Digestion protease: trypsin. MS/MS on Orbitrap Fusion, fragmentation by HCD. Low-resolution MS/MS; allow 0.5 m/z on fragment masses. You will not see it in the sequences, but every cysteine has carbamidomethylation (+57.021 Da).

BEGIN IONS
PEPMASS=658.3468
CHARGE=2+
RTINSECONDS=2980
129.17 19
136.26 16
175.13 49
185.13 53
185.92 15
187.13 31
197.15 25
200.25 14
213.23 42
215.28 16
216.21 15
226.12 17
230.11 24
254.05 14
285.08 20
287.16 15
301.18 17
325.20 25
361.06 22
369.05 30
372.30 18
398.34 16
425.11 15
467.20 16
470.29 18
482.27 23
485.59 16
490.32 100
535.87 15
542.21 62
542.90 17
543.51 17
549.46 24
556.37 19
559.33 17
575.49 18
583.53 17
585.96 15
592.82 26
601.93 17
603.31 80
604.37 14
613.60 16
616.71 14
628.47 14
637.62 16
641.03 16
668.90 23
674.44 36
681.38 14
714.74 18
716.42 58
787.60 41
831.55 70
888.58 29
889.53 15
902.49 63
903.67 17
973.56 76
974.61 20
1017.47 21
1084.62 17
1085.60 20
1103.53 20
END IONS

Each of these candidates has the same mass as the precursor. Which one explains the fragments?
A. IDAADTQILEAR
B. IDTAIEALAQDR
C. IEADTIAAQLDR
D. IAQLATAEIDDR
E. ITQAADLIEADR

E

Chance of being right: 0.99
Explained peaks: y1 175.13, y4 490.32, y5 603.31, y6 716.42, y7 831.55, y8 902.49, y9 973.56, y11²⁺ 601.93, b2 215.28, b2-H2O 197.15, b3-H2O 325.20, b5-H2O 467.20, a2 187.13, y5 13C 604.37, y8 13C 903.67, y9 13C 974.61